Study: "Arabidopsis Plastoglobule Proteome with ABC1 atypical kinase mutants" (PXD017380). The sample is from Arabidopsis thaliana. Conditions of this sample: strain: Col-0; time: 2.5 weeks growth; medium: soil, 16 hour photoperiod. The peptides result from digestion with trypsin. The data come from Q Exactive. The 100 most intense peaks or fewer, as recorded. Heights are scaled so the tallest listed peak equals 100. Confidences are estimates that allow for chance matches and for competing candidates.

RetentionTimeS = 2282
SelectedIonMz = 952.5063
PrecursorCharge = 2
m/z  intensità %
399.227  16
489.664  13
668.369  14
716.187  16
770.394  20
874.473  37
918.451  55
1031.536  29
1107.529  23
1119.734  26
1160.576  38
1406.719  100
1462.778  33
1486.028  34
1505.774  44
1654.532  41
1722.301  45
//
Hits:
1) LGEVVFVELPEANSSVSK (highly likely)
Monoisotopic mass: 1902.9939 Da
Mass error: +2.2 ppm
Intensity explained: 48%
Bond coverage: 5 of 17
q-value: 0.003
Neutral mass: 1902.998 Da
Termini: one end was not made by the enzyme
Ions assigned:
mz,ion
918.451,y9+
1031.536,y10+
1160.576,y11+
1406.719,y13+
1505.774,y14+
399.227,b4+